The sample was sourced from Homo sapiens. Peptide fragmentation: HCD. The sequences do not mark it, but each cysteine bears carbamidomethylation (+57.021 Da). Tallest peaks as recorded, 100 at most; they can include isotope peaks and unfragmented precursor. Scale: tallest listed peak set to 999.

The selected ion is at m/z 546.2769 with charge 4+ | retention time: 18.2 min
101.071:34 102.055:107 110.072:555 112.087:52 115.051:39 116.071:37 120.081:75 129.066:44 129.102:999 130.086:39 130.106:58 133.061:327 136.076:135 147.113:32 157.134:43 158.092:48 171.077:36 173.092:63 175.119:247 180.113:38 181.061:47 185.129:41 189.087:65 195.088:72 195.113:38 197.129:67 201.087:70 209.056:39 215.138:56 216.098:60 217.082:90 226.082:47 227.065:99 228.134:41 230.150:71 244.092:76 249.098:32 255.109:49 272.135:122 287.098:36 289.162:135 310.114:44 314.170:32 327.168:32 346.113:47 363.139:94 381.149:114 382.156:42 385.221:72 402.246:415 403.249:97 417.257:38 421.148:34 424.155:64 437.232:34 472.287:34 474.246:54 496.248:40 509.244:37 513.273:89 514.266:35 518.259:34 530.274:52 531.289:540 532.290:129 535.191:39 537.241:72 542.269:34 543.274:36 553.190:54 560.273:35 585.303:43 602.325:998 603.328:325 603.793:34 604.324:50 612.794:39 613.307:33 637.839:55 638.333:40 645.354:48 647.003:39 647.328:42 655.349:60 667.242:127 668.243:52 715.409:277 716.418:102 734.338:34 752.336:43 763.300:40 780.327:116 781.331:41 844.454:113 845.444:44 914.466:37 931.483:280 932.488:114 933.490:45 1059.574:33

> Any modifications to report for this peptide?
The answer is no.

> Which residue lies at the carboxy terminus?
That is arginine (R).

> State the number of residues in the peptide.
The peptide has 19 residues.

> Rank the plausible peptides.
DQHGDNLKNTKSEIAELNR
Confidence in the match: 0.99

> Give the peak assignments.
101.071	imm Q
102.055	imm E
110.072	imm H
112.087	imm R-NH3
157.134	int(IA-CO)
158.092	y1-NH3
173.092	int(AE-CO)
175.119	y1
185.129	int(IA)
189.087	int(SE-CO)
195.088	int(HG)
201.087	int(AE)
216.098	a2
217.082	int(SE)
226.082	b2-H2O
227.065	b2-NH3
228.134	int(NL)
230.150	int(TK)
244.092	b2
272.135	y2-NH3
287.098	int(GDN)
289.162	y2
310.114	int(HGD)
314.170	int(EIA)
363.139	b3-H2O
381.149	b3
382.156	b3 isotope
385.221	y3-NH3
402.246	y3
403.249	y3 isotope
421.148	b4-NH3
424.155	int(HGDN)
472.287	int(KNTK)
513.273	y4-H2O
514.266	y4-NH3
531.289	y4
532.290	y4 isotope
535.191	b5-H2O
585.303	y5-NH3
602.325	y5
603.328	y5 isotope
637.839	y11 2+
647.003	y17 3+
667.242	b6
668.243	b6 isotope
715.409	y6
716.418	y6 isotope
734.338	b13 2+
752.336	a7
763.300	b7-NH3
780.327	b7
781.331	b7 isotope
844.454	y7
931.483	y8
932.488	y8 isotope
933.490	y8 2nd isotope
1059.574	y9

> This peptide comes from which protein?
Keratin, type II cytoskeletal 4 (KRT4, P19013), residues 342 to 360.

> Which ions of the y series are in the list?
y1, y2, y3, y4, y5, y6, y7, y8, y9, y11 and y17.

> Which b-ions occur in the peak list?
b2, b3, b6, b7 and b13.